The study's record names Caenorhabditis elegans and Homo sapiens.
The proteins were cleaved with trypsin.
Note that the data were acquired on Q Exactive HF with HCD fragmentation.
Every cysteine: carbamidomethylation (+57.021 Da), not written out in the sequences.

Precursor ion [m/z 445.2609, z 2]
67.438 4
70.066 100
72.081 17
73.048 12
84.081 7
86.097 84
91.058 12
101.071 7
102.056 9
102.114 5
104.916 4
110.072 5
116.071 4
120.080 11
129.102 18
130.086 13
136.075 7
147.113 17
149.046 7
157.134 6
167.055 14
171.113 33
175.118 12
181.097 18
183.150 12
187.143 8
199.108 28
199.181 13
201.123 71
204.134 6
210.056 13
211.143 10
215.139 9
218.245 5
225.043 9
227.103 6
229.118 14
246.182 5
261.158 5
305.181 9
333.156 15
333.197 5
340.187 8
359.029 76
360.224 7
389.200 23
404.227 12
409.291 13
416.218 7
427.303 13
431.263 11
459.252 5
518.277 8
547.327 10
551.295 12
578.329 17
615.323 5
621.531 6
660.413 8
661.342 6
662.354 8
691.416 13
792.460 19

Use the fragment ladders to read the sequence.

Precursor m/z 445.2609 at 2+ works out to 888.507 Da neutral mass.

y ions: C-terminus first, starting mass water plus a proton (19.018):
y1 147.113: +128.095 = K
y2 246.182: +99.069 = V
y3 360.224: +114.042 = N
y4 431.263: +71.039 = A
y5 578.329: +147.066 = F
y6 691.416: +113.087 = L/I
y7 792.460: +101.044 = T
MH+ exceeds the last y ion by 97.05, corresponding to P

So the match is PTIFANVK, and its mass works out to 888.507 Da. Note that the steps do not separate L from I.

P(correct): 0.99
Peak identities: 70.07 = immonium P; 72.08 = immonium V; 84.08 = immonium K-NH3; 86.10 = immonium L/I; 120.08 = immonium F; 129.10 = y1-H2O; 130.09 = y1-NH3; 147.11 = y1; 171.11 = a2; 181.10 = b2-H2O; 187.14 = int(TI-CO); 199.11 = b2; 215.14 = int(TI); 246.18 = y2; 261.16 = int(IF); 333.16 = int(FAN); 360.22 = y3; 431.26 = y4; 578.33 = y5; 691.42 = y6; 792.46 = y7